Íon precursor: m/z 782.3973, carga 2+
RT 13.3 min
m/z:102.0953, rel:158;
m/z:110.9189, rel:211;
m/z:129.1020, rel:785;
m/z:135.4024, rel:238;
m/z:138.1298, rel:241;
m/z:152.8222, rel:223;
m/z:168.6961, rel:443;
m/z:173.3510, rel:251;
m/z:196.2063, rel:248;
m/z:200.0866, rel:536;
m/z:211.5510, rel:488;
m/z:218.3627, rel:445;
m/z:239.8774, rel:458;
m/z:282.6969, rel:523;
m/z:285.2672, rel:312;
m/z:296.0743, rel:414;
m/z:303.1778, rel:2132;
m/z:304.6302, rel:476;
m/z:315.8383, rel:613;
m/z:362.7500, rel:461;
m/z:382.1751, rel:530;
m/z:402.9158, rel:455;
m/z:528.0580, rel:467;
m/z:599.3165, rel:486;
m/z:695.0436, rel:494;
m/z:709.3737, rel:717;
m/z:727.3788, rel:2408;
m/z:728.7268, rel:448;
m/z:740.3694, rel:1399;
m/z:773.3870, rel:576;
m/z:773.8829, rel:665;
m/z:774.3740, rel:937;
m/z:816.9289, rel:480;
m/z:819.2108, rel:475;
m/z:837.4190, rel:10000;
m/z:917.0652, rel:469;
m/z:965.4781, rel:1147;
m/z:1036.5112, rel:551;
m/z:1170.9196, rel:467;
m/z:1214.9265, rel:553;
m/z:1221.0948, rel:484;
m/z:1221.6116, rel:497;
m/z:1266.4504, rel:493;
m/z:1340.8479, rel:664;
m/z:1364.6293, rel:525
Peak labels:
| m/z | ion |
|---|---|
| 837.4190 | y9 |
| 727.3788 | b8 |
| 303.1778 | y3 |
| 740.3694 | y8 |
| 965.4781 | y10 |
| 709.3737 | b8-H2O |
| 773.8829 | precursor-NH3²⁺ |
| 773.3870 | precursor-H2O²⁺ |
| 1036.5112 | y11 |
| 599.3165 | b7 |
Candidate sequences:
1) KASGPSAQPPPAGDGAR, 90%
Modifications: none | Monoisotopic mass: 1562.7801 Da | Error: -0.0 ppm | Matched intensity: 56% | Bond coverage: 5 of 16 | Neutral mass: 1562.780 Da | Residues the ladder does not order: K1-S6, P10-D14, G15-R17

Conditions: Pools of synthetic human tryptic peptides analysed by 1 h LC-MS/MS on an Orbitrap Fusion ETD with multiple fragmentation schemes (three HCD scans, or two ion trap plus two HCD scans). Experimental condition: run type: standard. Peptide fragmentation: HCD. These are synthetic peptides, not a digest.